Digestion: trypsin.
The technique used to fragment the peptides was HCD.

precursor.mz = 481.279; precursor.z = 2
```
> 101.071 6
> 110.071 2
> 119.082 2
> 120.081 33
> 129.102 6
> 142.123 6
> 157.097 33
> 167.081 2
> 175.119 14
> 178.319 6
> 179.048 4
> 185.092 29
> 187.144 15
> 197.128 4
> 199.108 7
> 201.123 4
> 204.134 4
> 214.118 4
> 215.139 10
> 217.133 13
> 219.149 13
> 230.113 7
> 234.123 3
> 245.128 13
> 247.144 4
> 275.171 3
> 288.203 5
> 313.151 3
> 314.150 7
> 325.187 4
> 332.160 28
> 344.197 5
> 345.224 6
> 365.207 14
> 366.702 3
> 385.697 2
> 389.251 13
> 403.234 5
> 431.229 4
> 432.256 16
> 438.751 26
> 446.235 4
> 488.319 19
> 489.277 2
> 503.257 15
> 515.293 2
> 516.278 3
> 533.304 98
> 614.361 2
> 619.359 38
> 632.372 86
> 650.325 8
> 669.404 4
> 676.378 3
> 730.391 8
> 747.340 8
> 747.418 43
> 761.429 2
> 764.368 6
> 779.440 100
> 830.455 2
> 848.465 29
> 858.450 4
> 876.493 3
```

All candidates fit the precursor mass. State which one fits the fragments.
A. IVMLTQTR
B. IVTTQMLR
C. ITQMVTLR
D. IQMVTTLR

The peptide is ITQMVTLR (C). Matching b and y ions: 3 for A, 3 for B, 8 for C and 4 for D.

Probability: 99%
Fragment matches: 101.07 imm(Q), 175.12 y1, 187.14 a2, 197.13 b2-H2O, 215.14 b2, 288.20 y2, 325.19 b3-H2O, 365.21 y6-H2O++, 389.25 y3, 488.32 y4, 619.36 y5, 730.39 y6-NH3, 747.42 y6, 830.46 y7-H2O, 848.47 y7
Probable co-eluting peptide: SPFVTSGLR/2 at m/z 482.27, with 185.09 b2, 332.16 b3, 345.22 y3, 431.23 b4, 432.26 y4, 533.30 y5, 632.37 y6, 779.44 y7, 876.49 y8